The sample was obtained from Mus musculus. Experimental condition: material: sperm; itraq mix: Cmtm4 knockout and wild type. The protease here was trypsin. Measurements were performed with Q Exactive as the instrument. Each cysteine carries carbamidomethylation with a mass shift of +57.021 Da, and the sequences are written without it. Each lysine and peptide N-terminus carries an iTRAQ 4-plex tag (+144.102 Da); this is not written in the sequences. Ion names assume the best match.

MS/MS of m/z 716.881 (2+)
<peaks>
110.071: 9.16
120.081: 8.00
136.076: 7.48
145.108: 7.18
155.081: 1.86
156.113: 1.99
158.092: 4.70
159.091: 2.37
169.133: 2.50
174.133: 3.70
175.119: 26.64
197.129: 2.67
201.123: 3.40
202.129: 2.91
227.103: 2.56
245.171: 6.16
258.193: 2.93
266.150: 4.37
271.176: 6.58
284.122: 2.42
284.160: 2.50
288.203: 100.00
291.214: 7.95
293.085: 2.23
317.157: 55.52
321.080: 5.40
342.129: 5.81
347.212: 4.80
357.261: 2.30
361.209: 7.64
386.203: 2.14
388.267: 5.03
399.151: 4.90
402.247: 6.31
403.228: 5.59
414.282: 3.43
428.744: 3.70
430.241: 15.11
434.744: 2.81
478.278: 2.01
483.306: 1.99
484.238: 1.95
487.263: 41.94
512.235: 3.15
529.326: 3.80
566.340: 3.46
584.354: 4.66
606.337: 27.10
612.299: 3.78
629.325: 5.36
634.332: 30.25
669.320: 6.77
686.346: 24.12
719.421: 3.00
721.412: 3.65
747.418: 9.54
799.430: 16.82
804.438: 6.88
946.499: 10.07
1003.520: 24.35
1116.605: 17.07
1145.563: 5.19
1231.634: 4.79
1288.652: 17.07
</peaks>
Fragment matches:
- y1 +R, 175.119
- y2 +L, 288.203
- y3 +D, 403.228
- y5 +PE, 629.325
- y6 +G, 686.346
- y7 +L, 799.430
- y8 +F, 946.499
- y9 +G, 1003.520
- y10 +L, 1116.605
- y11 +D, 1231.634
- b1 +G, 202.129
- b2 +D, 317.157
- b3 +L, 430.241
- b4 +G, 487.263
- b5 +F, 634.332
- b6 +L, 747.418
- b7 +G, 804.438
- b10 +PED, 1145.563
- y1-NH3, 158.092
- y2-NH3, 271.176
- y3-NH3, 386.203
- y5-NH3, 612.299
- y6-NH3, 669.320
- a1, 174.133
- a3, 402.247
- a5, 606.337
- a6, 719.421
- int GP, 155.081
- int PE, 227.103
- int GPE, 284.122
- int PED, 342.129
- int GPED, 399.151
- Imm-F, 120.081
- intact tag, 145.108
Rank 1: GDLGFLGPEDLR
ID confidence: 99%
Close rivals: none in contention
Mods: only the fixed ones | Molecular formula: C61[13C]3H101N16[15N]O20 | Bond coverage: 10 of 11 | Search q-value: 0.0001 | Protein: Hypoxia up-regulated protein 1 (Hyou1, Q9JKR6) | Position in protein: 498-509 | Taxon: Mus musculus | Termini: one end was not made by the enzyme | Order not fixed by the main ion series: P8-E9